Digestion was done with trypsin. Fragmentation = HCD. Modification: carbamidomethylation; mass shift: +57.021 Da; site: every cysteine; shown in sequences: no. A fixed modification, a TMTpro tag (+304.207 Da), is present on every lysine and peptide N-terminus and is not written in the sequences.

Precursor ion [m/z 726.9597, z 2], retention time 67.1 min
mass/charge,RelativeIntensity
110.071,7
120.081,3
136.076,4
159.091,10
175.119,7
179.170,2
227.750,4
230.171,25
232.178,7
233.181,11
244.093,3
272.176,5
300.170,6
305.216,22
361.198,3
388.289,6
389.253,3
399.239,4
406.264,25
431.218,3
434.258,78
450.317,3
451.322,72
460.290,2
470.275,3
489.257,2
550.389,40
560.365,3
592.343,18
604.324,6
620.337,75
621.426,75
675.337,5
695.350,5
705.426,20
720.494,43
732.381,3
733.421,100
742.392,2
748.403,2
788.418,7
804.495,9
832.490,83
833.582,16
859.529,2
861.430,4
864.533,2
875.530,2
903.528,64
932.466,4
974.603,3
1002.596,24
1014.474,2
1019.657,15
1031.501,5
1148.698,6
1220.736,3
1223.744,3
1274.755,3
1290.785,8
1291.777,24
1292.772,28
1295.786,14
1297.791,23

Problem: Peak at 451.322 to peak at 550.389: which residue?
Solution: That is a gap of 99.067, so it matches valine (V) (residue mass 99.068).

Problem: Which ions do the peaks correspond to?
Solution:
159.091  immonium W
272.176  int(WL-CO)
300.170  int(WL)
305.216  whole tag
399.239  int(WLV)
406.264  a1
434.258  b1
451.322  y1
470.275  int(WLVA)
550.389  y2
592.343  a2
620.337  b2
621.426  y3
705.426  a3
720.494  y4
733.421  b3
804.495  a4
832.490  b4
833.582  y5
875.530  a5
903.528  b5
974.603  a6
1002.596  b6
1019.657  y6

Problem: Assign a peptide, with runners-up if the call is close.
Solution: EWLVAVK
Est. probability: 99%

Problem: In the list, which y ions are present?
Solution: y1, y2, y3, y4, y5 and y6.